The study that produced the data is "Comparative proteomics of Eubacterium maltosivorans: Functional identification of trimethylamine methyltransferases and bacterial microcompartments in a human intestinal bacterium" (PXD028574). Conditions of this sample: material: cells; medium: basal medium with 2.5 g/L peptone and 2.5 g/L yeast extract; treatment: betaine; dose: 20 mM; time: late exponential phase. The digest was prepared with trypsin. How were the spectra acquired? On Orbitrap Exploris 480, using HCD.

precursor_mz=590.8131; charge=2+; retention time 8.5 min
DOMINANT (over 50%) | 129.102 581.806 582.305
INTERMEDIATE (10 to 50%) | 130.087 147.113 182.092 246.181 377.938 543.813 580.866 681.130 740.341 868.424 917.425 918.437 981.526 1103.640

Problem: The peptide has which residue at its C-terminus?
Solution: Residue: lysine (K).

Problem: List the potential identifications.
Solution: QALKYESDVK
Match probability: 99%
Close rivals: -

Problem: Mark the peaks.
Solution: 129.102 (y_1-H2O), 130.087 (y_1-NH3), 147.113 (y_1), 182.092 (b_2-H2O), 246.181 (y_2), 581.806 (p-H2O^2+), 582.305 (p-NH3^2+), 740.341 (y_6), 917.425 (b_8-H2O), 981.526 (y_8)

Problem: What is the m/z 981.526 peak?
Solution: Assignment for m/z 981.526: y_8, i.e. the last 8 residues (LKYESDVK), charge 1+.

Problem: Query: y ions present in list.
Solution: y1, y2, y6 and y8.